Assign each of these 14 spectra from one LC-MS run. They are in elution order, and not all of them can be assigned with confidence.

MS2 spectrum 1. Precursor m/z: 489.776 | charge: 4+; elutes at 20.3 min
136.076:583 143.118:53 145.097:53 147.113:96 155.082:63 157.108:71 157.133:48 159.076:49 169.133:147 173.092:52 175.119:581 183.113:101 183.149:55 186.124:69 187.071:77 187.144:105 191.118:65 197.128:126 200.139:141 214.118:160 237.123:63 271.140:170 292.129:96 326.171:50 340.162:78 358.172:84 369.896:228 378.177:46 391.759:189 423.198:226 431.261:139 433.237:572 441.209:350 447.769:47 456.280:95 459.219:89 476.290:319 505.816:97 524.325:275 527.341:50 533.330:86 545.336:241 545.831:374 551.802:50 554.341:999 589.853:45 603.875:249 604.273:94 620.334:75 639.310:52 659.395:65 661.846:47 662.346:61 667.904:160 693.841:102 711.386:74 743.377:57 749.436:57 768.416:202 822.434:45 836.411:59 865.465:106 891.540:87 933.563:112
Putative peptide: [Carbamidomethyl]-VGGSTYQVPVEVRPVRR
Posterior probability: 75%
Competing matches: other 25%
Peak identities:
m/z 175.119: y1 +R
m/z 527.341: y4 +PVR
m/z 391.759: y6²⁺ +VR
m/z 456.280: y7²⁺ +E
m/z 505.816: y8²⁺ +V
m/z 554.341: y9²⁺ +P
m/z 369.896: y9³⁺
m/z 603.875: y10²⁺ +V
m/z 667.904: y11²⁺ +Q
m/z 749.436: y12²⁺ +Y
m/z 214.118: b2 +[Carbamidomethyl]-VG
m/z 271.140: b3 +G
m/z 358.172: b4 +S
m/z 459.219: b5 +T
m/z 157.108: y1-H2O
m/z 447.769: y7-NH3²⁺
m/z 545.336: y9-H2O²⁺
m/z 545.831: y9-NH3²⁺
m/z 659.395: y11-NH3²⁺
m/z 340.162: b4-H2O
m/z 441.209: b5-H2O
m/z 604.273: b6-H2O
m/z 186.124: a2
m/z 169.133: int. VP-CO
m/z 197.128: int. VP
m/z 292.129: int. YQ
m/z 326.171: int. PVE
m/z 136.076: imm. Y

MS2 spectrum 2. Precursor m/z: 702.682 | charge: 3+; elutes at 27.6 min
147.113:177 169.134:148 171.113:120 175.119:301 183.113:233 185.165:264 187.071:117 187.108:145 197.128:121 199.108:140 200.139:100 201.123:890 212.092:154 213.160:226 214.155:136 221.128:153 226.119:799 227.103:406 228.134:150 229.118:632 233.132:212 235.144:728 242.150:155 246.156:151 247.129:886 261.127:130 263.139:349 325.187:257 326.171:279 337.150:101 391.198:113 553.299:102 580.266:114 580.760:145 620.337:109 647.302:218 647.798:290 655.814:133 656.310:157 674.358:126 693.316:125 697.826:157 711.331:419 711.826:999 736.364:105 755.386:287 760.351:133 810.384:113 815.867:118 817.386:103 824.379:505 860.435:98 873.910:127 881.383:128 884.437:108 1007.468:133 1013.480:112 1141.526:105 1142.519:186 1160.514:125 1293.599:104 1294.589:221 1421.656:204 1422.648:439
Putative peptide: VYAGVEHNHSAQQ[Deamidated]PQVLDI
Posterior probability: 65%
Competing matches: VYAGVEHNHSAQ[Deamidated]QPQVLDI 20%; VYAGVEHNHSAQQPQ[Deamidated]VLDI 10%
Peak identities (best match):
m/z 247.129: y2 +DI
m/z 263.139: b2 +VY
m/z 391.198: b4 +AG
m/z 1007.468: b9
m/z 1293.599: b12 +SAQ
m/z 647.302: b12²⁺
m/z 1422.648: b13 +Q[Deamidated]
m/z 711.826: b13²⁺
m/z 760.351: b14²⁺ +P
m/z 824.379: b15²⁺ +Q
m/z 873.910: b16²⁺ +V
m/z 229.118: y2-H2O
m/z 815.867: b15-NH3²⁺
m/z 235.144: a2
m/z 228.134: int. AGV
m/z 325.187: int. PQV
m/z 553.299: int. PQVLD
m/z 647.798: b12²⁺ iso1

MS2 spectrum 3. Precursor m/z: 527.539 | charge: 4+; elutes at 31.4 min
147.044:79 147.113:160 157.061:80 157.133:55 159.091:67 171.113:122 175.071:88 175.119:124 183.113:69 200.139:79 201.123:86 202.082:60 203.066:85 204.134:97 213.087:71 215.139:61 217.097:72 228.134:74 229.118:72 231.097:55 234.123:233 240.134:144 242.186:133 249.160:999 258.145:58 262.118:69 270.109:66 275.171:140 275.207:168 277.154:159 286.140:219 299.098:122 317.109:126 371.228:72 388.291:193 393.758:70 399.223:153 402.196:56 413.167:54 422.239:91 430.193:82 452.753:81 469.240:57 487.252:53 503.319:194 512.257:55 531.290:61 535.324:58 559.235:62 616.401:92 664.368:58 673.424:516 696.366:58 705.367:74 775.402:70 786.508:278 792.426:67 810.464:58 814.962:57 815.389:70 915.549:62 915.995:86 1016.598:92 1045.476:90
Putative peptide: YLN[Deamidated]SNLEKQTELGLDLKK
Posterior probability: 70%
Competing matches: YLNSN[Deamidated]LEKQTELGLDLKK 15%; other 15%
Peak identities (best match):
m/z 147.113: y1 +K
m/z 275.207: y2 +K
m/z 388.291: y3 +L
m/z 503.319: y4 +D
m/z 616.401: y5 +L
m/z 673.424: y6 +G
m/z 786.508: y7 +L
m/z 393.758: y7²⁺
m/z 915.549: y8 +E
m/z 1016.598: y9 +T
m/z 814.962: y14²⁺
m/z 915.995: y16²⁺ +N[Deamidated]S
m/z 277.154: b2 +YL
m/z 249.160: a2
m/z 171.113: int. LG
m/z 175.071: int. N[Deamidated]S-CO
m/z 200.139: int. NL-CO
m/z 201.123: int. LN[Deamidated]-CO
m/z 202.082: int. SN
m/z 203.066: int. N[Deamidated]S
m/z 213.087: int. TE-H2O
m/z 228.134: int. NL
m/z 229.118: int. LN[Deamidated]
m/z 231.097: int. TE
m/z 240.134: int. EK-H2O
m/z 242.186: int. LK
m/z 258.145: int. EK
m/z 286.140: int. GLD
m/z 299.098: int. N[Deamidated]SN-H2O
m/z 317.109: int. N[Deamidated]SN
m/z 371.228: int. LEK
m/z 399.223: int. LGLD
m/z 430.193: int. LN[Deamidated]SN
m/z 487.252: int. EKQT

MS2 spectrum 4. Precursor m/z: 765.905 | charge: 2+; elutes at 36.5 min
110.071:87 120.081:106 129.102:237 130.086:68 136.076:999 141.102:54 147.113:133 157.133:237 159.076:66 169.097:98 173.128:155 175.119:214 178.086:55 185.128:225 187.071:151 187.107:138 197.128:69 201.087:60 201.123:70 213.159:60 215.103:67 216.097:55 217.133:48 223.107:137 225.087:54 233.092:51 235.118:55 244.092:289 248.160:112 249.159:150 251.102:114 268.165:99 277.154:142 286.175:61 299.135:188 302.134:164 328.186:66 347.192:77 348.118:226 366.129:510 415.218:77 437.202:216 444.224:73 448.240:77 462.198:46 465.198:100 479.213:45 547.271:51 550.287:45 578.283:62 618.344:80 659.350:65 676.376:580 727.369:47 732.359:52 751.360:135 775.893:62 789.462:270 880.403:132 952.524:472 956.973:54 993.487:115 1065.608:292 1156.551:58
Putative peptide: YSDVLYLPFKER selected as M+1
Posterior probability: 99%
Competing matches: none
Chemical formula: C73H108N16O20
Peak identities:
m/z 175.119: y1 +R
m/z 676.376: y5
m/z 789.462: y6 +L
m/z 952.524: y7 +Y
m/z 1065.608: y8 +L
m/z 251.102: b2 +YS
m/z 366.129: b3 +D
m/z 465.198: b4 +V
m/z 578.283: b5 +L
m/z 659.350: y5-NH3
m/z 233.092: b2-H2O
m/z 348.118: b3-H2O
m/z 223.107: a2
m/z 437.202: a4
m/z 550.287: a5
m/z 187.107: int. DV-CO
m/z 213.159: int. VL
m/z 215.103: int. DV
m/z 249.159: int. LY-CO
m/z 277.154: int. LY
m/z 302.134: int. SDV
m/z 328.186: int. DVL
m/z 415.218: int. SDVL
m/z 120.081: imm. F
m/z 136.076: imm. Y

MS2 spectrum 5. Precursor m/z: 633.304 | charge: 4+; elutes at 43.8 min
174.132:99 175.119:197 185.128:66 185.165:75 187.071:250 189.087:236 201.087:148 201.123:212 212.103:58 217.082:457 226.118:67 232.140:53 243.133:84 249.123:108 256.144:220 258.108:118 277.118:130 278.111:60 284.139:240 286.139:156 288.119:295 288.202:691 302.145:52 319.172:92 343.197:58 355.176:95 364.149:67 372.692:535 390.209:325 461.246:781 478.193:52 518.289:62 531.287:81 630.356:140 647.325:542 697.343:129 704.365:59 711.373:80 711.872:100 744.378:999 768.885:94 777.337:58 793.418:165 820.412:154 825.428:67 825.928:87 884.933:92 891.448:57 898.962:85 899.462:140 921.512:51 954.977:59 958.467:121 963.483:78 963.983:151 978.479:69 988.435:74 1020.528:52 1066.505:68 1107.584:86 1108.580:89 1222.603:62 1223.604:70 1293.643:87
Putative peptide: DAVLSEFEFVNEDRPLEHDLR
Posterior probability: 90%
Competing matches: none
Chemical formula: C111H168N30O38
Peak identities:
m/z 175.119: y1 +R
m/z 288.202: y2 +L
m/z 518.289: y8²⁺
m/z 697.343: y11²⁺ +NED
m/z 820.412: y13²⁺ +FV
m/z 884.933: y14²⁺ +E
m/z 958.467: y15²⁺ +F
m/z 1066.505: y17²⁺ +SE
m/z 187.071: b2 +DA
m/z 286.139: b3 +V

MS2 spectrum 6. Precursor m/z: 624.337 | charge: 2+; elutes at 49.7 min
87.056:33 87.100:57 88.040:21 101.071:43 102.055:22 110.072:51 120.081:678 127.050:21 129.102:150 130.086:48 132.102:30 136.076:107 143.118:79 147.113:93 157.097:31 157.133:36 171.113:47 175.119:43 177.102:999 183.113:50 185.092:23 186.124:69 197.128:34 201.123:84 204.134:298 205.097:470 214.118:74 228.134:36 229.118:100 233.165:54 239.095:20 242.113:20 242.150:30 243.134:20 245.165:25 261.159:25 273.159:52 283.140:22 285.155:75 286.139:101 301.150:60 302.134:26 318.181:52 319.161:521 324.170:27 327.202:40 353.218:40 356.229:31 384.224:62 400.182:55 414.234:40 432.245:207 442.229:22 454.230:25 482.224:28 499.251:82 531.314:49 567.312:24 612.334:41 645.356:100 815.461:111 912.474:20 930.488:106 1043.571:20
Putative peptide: GFLDGLNVIN[Deamidated]GK
Posterior probability: 99%
Competing matches: none
Chemical formula: C56H90N14O18
Peak identities:
m/z 147.113: y1 +K
m/z 204.134: y2 +G
m/z 319.161: y3 +N[Deamidated]
m/z 432.245: y4 +I
m/z 531.314: y5 +V
m/z 645.356: y6 +N
m/z 815.461: y8 +GL
m/z 930.488: y9 +D
m/z 1043.571: y10 +L
m/z 205.097: b2 +GF
m/z 318.181: b3 +L
m/z 129.102: y1-H2O
m/z 130.086: y1-NH3
m/z 186.124: y2-H2O
m/z 301.150: y3-H2O
m/z 302.134: y3-NH3
m/z 414.234: y4-H2O
m/z 912.474: b9-NH3
m/z 177.102: a2
m/z 143.118: int. GL-CO
m/z 171.113: int. GL
m/z 201.123: int. LD-CO
m/z 214.118: int. NV
m/z 228.134: int. LN
m/z 229.118: int. LD
m/z 233.165: int. FL-CO
m/z 261.159: int. FL
m/z 285.155: int. GLN
m/z 286.139: int. LDG
m/z 327.202: int. LNV
m/z 384.224: int. GLNV
m/z 400.182: int. DGLN
m/z 442.229: int. NVIN[Deamidated]
m/z 87.056: imm. N
m/z 88.040: imm. D
m/z 120.081: imm. F

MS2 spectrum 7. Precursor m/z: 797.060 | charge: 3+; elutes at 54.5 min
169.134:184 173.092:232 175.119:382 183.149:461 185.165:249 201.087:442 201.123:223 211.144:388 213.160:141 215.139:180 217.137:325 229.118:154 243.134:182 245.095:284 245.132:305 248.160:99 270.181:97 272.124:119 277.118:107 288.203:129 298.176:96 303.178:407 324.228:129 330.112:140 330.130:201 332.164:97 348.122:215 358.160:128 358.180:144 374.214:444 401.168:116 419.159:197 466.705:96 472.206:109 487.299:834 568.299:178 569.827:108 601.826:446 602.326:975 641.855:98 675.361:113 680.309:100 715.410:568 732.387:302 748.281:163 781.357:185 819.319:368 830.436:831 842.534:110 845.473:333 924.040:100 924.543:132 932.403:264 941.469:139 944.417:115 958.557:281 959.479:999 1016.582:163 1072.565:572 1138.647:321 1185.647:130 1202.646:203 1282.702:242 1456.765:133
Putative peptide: AEEAAEM[Oxidation]AISSPLLEDIDLAGAR selected as M+1
Posterior probability: 99%
Competing matches: none
Chemical formula: C100H166N26O39S
Peak identities:
m/z 175.119: y1 +R
m/z 303.178: y3 +GA
m/z 374.214: y4 +A
m/z 487.299: y5 +L
m/z 602.326: y6 +D
m/z 715.410: y7 +I
m/z 830.436: y8 +D
m/z 959.479: y9 +E
m/z 1072.565: y10 +L
m/z 1185.647: y11 +L
m/z 1282.702: y12 +P
m/z 641.855: y12²⁺
m/z 1456.765: y14 +SS
m/z 201.087: b2 +AE
m/z 330.130: b3 +E
m/z 401.168: b4 +A
m/z 472.206: b5 +A
m/z 748.281: b7 +EM[Oxidation]
m/z 819.319: b8 +A
m/z 932.403: b9 +I
m/z 941.469: y9-H2O
m/z 173.092: a2
m/z 183.149: int. PL-CO
m/z 201.123: int. IS
m/z 211.144: int. PL
m/z 215.139: int. LE-CO
m/z 229.118: int. DI
m/z 243.134: int. LE
m/z 272.124: int. EAA
m/z 298.176: int. SPL
m/z 324.228: int. PLL
m/z 330.112: int. AEM[Oxidation]-H2O
m/z 332.164: int. M[Oxidation]AI
m/z 348.122: int. AEM[Oxidation]
m/z 358.160: int. LED
m/z 419.159: int. AAEM[Oxidation]
m/z 568.299: int. PLLED

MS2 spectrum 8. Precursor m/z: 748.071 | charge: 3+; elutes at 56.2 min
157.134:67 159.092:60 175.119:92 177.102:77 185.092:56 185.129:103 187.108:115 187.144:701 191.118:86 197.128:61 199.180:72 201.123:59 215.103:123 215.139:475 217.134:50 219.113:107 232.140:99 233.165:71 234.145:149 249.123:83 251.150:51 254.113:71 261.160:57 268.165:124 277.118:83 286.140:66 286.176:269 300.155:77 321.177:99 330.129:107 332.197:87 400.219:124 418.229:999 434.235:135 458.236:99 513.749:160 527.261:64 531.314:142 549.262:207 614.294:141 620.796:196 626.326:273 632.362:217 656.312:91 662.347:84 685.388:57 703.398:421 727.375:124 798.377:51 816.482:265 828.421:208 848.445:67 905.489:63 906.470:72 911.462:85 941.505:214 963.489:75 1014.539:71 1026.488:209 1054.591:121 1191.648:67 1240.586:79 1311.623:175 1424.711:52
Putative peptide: FELHSPSIDVDALLATLPSSK selected as M+2
Posterior probability: 99%
Competing matches: none
Chemical formula: C101H162N24O33
Peak identities:
m/z 234.145: y2 +SK
m/z 321.177: y3 +S
m/z 418.229: y4 +P
m/z 531.314: y5 +L
m/z 632.362: y6 +T
m/z 703.398: y7 +A
m/z 816.482: y8 +L
m/z 277.118: b2 +FE
m/z 527.261: b4 +LH
m/z 614.294: b5 +S
m/z 798.377: b7 +PS
m/z 911.462: b8 +I
m/z 1026.488: b9 +D
m/z 513.749: b9²⁺
m/z 1240.586: b11 +VD
m/z 620.796: b11²⁺
m/z 1311.623: b12 +A
m/z 656.312: b12²⁺
m/z 1424.711: b13 +L
m/z 400.219: y4-H2O
m/z 685.388: y7-H2O
m/z 249.123: a2
m/z 157.134: int. AL-CO
m/z 185.092: int. SP
m/z 185.129: int. AL
m/z 187.108: int. DV-CO
m/z 187.144: int. TL-CO
m/z 197.128: int. TL-H2O
m/z 201.123: int. SI
m/z 215.103: int. DV
m/z 215.139: int. TL
m/z 251.150: int. LH
m/z 268.165: int. LAT-H2O
m/z 286.140: int. VDA
m/z 286.176: int. LAT
m/z 300.155: int. DAL
m/z 330.129: int. DVD

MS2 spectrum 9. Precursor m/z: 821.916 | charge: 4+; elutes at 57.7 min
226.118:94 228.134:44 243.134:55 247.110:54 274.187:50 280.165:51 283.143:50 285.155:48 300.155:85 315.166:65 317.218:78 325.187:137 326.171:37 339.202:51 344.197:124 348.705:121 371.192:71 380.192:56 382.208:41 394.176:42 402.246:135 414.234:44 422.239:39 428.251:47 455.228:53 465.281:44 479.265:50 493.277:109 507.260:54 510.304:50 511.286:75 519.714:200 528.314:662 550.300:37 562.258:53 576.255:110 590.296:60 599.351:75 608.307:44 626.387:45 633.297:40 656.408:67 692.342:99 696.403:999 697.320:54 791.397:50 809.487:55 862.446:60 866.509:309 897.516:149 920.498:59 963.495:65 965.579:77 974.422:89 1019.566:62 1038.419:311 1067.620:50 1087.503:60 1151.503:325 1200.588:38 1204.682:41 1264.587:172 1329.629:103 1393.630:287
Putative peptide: M[Oxidation]VEERDFDLIEPVFYTTSQVGIPAPNLGK selected as M+3
Posterior probability: 85%
Competing matches: other 15%
Chemical formula: C148H229N35O47S
Peak identities:
m/z 317.218: y3 +LGK
m/z 528.314: y5 +PN
m/z 599.351: y6 +A
m/z 696.403: y7 +P
m/z 348.705: y7²⁺
m/z 809.487: y8 +I
m/z 866.509: y9 +G
m/z 965.579: y10 +V
m/z 247.110: b2 +M[Oxidation]V
m/z 1038.419: b8
m/z 519.714: b8²⁺
m/z 1151.503: b9 +L
m/z 576.255: b9²⁺
m/z 1264.587: b10 +I
m/z 1393.630: b11 +E
m/z 697.320: b11²⁺
m/z 414.234: y4-NH3
m/z 511.286: y5-NH3
m/z 974.422: b8-CH4SO
m/z 1087.503: b9-CH4SO
m/z 1200.588: b10-CH4SO
m/z 1329.629: b11-CH4SO
m/z 228.134: int. QV
m/z 243.134: int. IE
m/z 285.155: int. QVG
m/z 315.166: int. SQV
m/z 325.187: int. PNL
m/z 326.171: int. EPV
m/z 339.202: int. GIPA
m/z 344.197: int. PVF
m/z 380.192: int. PAPN
m/z 382.208: int. PNLG
m/z 493.277: int. PAPNL
m/z 507.260: int. PVFY
m/z 550.300: int. PAPNLG
m/z 608.307: int. PVFYT

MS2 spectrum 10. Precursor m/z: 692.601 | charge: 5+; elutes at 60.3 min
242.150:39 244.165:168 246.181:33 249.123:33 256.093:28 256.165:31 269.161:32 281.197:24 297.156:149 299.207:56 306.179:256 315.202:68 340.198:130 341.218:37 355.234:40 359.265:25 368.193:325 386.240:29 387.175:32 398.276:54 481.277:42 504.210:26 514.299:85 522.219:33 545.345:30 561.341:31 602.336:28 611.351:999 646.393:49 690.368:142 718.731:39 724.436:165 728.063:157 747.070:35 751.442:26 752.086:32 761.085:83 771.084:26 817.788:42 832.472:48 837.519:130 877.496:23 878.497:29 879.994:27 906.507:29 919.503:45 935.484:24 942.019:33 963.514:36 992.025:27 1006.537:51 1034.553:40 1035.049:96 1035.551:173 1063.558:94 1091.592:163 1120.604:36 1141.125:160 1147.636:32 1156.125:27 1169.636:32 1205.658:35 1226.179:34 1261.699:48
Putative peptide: AKVVYSTVDAIEKHVLEADLVIGAVLIPGAAAPK selected as M+1
Posterior probability: 99%
Competing matches: none
Chemical formula: C159H265N39O46
Peak identities:
m/z 244.165: y2 +PK
m/z 315.202: y3 +A
m/z 386.240: y4 +A
m/z 514.299: y6 +GA
m/z 611.351: y7 +P
m/z 306.179: y7²⁺
m/z 724.436: y8 +I
m/z 837.519: y9 +L
m/z 299.207: b3 +AKV
m/z 398.276: b4 +V
m/z 561.341: b5 +Y
m/z 963.514: b9
m/z 1034.553: b10 +A
m/z 1147.636: b11 +I
m/z 877.496: b16²⁺
m/z 942.019: b17²⁺ +E
m/z 1035.049: b19²⁺ +AD
m/z 690.368: b19³⁺
m/z 1091.592: b20²⁺ +L
m/z 728.063: b20³⁺
m/z 1141.125: b21²⁺ +V
m/z 761.085: b21³⁺
m/z 1226.179: b23²⁺ +IG
m/z 817.788: b23³⁺
m/z 1261.699: b24²⁺ +A
m/z 281.197: b3-H2O
m/z 242.150: int. IGA
m/z 297.156: int. PGAA
m/z 341.218: int. VIGA
m/z 368.193: int. PGAAA
m/z 1035.551: b19²⁺ iso1

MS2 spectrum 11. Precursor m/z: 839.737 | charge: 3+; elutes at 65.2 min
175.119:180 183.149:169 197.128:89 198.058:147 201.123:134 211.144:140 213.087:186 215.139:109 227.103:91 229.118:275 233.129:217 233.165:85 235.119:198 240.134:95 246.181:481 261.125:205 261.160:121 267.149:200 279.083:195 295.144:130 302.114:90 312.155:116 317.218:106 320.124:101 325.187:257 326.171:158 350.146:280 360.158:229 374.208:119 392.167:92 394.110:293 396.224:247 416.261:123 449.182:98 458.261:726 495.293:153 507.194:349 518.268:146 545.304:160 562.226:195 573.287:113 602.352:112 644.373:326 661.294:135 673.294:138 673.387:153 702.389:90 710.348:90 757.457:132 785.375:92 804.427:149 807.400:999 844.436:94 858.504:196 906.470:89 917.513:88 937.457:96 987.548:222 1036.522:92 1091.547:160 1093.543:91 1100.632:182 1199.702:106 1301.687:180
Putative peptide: IDMM[Oxidation]IFFWDPLNAVPHDPDVK selected as M+1
Posterior probability: 90%
Competing matches: none
Chemical formula: C117H170N26O32S2
Peak identities:
m/z 246.181: y2 +VK
m/z 458.261: y4 +PD
m/z 573.287: y5 +D
m/z 710.348: y6 +H
m/z 807.400: y7 +P
m/z 906.470: y8 +V
m/z 1091.547: y10 +NA
m/z 1301.687: y12 +PL
m/z 229.118: b2 +ID
m/z 360.158: b3 +M
m/z 507.194: b4 +M[Oxidation]
m/z 201.123: a2
m/z 312.155: int. PDV
m/z 325.187: int. PLN
m/z 326.171: int. DPL
m/z 350.146: int. PHD
m/z 392.167: int. MM[Oxidation]I
m/z 394.110: int. DMM[Oxidation]
m/z 396.224: int. PLNA
m/z 449.182: int. FWD
m/z 495.293: int. PLNAV
m/z 562.226: int. PHDPD
m/z 661.294: int. PHDPDV

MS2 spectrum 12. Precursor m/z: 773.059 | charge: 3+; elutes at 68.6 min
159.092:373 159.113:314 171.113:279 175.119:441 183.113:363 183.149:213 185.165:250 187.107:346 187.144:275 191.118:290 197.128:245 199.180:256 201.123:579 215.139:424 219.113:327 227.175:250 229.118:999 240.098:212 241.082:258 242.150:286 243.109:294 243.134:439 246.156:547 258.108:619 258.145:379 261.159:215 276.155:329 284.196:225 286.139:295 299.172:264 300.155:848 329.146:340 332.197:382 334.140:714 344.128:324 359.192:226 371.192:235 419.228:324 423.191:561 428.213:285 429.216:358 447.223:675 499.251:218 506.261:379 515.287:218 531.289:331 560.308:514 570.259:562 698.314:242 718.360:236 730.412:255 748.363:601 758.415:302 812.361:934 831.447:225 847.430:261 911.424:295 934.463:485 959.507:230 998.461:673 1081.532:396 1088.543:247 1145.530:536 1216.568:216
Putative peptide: LDAFLLGLQEAFSVNQFM[Oxidation]EK selected as M+1
Posterior probability: 99%
Competing matches: none
Chemical formula: C106H162N24O32S
Peak identities:
m/z 276.155: y2 +EK
m/z 423.191: y3 +M[Oxidation]
m/z 570.259: y4 +F
m/z 698.314: y5 +Q
m/z 812.361: y6 +N
m/z 911.424: y7 +V
m/z 998.461: y8 +S
m/z 1145.530: y9 +F
m/z 1216.568: y10 +A
m/z 229.118: b2 +LD
m/z 300.155: b3 +A
m/z 447.223: b4 +F
m/z 560.308: b5 +L
m/z 730.412: b7 +LG
m/z 258.145: y2-H2O
m/z 359.192: y3-CH4SO
m/z 506.261: y4-CH4SO
m/z 748.363: y6-CH4SO
m/z 847.430: y7-CH4SO
m/z 934.463: y8-CH4SO
m/z 1081.532: y9-CH4SO
m/z 429.216: b4-H2O
m/z 201.123: a2
m/z 419.228: a4
m/z 284.196: int. LLG
m/z 299.172: int. GLQ
m/z 329.146: int. QEA
m/z 332.197: int. AFL
m/z 334.140: int. DAF
m/z 371.192: int. LQE
m/z 428.213: int. GLQE

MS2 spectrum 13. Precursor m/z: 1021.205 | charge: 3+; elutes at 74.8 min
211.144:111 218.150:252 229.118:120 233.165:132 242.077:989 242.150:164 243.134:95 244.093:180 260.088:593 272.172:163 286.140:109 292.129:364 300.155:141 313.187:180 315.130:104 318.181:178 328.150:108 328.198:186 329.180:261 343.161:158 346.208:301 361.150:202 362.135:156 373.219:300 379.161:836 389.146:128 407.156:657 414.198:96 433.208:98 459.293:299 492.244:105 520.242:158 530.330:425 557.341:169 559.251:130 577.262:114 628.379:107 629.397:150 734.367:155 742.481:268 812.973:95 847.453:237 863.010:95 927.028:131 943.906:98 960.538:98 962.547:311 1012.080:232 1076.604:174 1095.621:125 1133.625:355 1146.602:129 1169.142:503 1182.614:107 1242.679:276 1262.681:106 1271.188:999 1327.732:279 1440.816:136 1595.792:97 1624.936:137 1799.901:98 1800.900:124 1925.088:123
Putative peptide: DSGFLGFANEVAEVALAERLNDIVALQAK selected as M+1
Posterior probability: 99%
Competing matches: none
Chemical formula: C136H218N36O44
Peak identities:
m/z 218.150: y2 +AK
m/z 346.208: y3 +Q
m/z 459.293: y4 +L
m/z 530.330: y5 +A
m/z 629.397: y6 +V
m/z 742.481: y7 +I
m/z 1440.816: y13
m/z 1624.936: y15 +AL
m/z 812.973: y15²⁺
m/z 927.028: y17²⁺ +EV
m/z 962.547: y18²⁺ +A
m/z 1012.080: y19²⁺ +V
m/z 1076.604: y20²⁺ +E
m/z 1133.625: y21²⁺ +N
m/z 1169.142: y22²⁺ +A
m/z 1242.679: y23²⁺ +F
m/z 1271.188: y24²⁺ +G
m/z 1327.732: y25²⁺ +L
m/z 260.088: b3 +DSG
m/z 407.156: b4 +F
m/z 520.242: b5 +L
m/z 577.262: b6 +G
m/z 328.198: y3-H2O
m/z 329.180: y3-NH3
m/z 1262.681: y24-NH3²⁺
m/z 242.077: b3-H2O
m/z 389.146: b4-H2O
m/z 559.251: b6-H2O
m/z 379.161: a4
m/z 492.244: a5
m/z 229.118: int. EV
m/z 242.150: int. LQ
m/z 244.093: int. NE
m/z 292.129: int. SGF
m/z 300.155: int. EVA
m/z 313.187: int. ALQ
m/z 315.130: int. ANE
m/z 318.181: int. GFL
m/z 343.161: int. NEV
m/z 414.198: int. ANEV

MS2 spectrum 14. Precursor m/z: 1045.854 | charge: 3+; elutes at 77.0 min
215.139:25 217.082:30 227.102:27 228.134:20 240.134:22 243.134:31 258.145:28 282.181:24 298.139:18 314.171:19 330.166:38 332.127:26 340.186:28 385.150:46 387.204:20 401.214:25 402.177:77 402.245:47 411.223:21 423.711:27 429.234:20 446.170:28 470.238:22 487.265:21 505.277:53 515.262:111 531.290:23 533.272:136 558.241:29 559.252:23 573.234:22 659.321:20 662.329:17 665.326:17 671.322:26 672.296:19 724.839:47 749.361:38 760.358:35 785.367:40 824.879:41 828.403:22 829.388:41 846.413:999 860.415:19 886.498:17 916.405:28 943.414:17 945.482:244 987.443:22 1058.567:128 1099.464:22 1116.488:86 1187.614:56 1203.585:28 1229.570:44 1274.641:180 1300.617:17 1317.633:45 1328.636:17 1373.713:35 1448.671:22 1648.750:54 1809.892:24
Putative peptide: GLSFGAPTETEINMAELVSELVPSMEQVR selected as M+1
Posterior probability: 99%
Competing matches: none
Chemical formula: C135H220N34O47S2
Peak identities:
m/z 402.245: y3 +QVR
m/z 531.290: y4 +E
m/z 662.329: y5 +M
m/z 749.361: y6 +S
m/z 846.413: y7 +P
m/z 423.711: y7²⁺
m/z 945.482: y8 +V
m/z 1058.567: y9 +L
m/z 1187.614: y10 +E
m/z 1274.641: y11 +S
m/z 1373.713: y12 +V
m/z 258.145: b3 +GLS
m/z 533.272: b6 +FGA
m/z 860.415: b9 +PTE
m/z 1203.585: b12 +TEI
m/z 1317.633: b13 +N
m/z 1448.671: b14 +M
m/z 1648.750: b16 +AE
m/z 828.403: y7-H2O
m/z 829.388: y7-NH3
m/z 1328.636: y24-NH3²⁺
m/z 240.134: b3-H2O
m/z 387.204: b4-H2O
m/z 515.262: b6-H2O
m/z 1300.617: b13-NH3
m/z 505.277: a6
m/z 215.139: int. EI-CO
m/z 217.082: int. SE
m/z 228.134: int. IN
m/z 243.134: int. EI
m/z 314.171: int. AEL
m/z 330.166: int. SEL
m/z 332.127: int. MAE
m/z 429.234: int. ELVS
m/z 446.170: int. NMAE
m/z 558.241: int. PTETE
m/z 573.234: int. PSMEQ
m/z 671.322: int. PTETEI

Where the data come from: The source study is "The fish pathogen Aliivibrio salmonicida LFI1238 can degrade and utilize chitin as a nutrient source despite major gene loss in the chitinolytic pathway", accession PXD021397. Sample species: Aliivibrio salmonicida LFI1238. Sample conditions: strain: LFI1238; medium: minimal medium with 1% beta-chitin as sole carbon source; time: mid-exponential phase. The protease used was trypsin. MS/MS on Q Exactive, fragmentation by HCD.